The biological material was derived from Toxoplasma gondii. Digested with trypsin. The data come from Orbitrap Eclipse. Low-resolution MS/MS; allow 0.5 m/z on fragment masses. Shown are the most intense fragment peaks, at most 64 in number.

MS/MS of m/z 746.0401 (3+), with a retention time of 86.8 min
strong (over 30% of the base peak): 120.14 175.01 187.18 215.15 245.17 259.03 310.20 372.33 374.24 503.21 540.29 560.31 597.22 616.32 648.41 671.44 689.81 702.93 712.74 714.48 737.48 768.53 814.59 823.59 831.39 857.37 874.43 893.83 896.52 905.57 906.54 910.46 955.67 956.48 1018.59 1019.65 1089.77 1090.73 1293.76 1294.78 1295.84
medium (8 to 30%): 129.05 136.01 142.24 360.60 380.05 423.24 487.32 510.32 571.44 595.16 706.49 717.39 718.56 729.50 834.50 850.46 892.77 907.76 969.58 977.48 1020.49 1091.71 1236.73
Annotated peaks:
310.20	y2
423.24	y3
560.31	y4
905.57	y7
1018.59	y8
1089.77	y9
1236.73	y10
1293.76	y11
768.53	y13++
215.15	b2
129.05	y1-H2O
187.18	a2
120.14	immonium F
136.01	immonium Y
906.54	y7 isotope
1019.65	y8 isotope
1090.73	y9 isotope
1294.78	y11 isotope
Peptide candidates:
1. LTIDEEELGFALTDEHLYK (confident, 99%)
Mods: none
Molecular formula: C101H154N22O35
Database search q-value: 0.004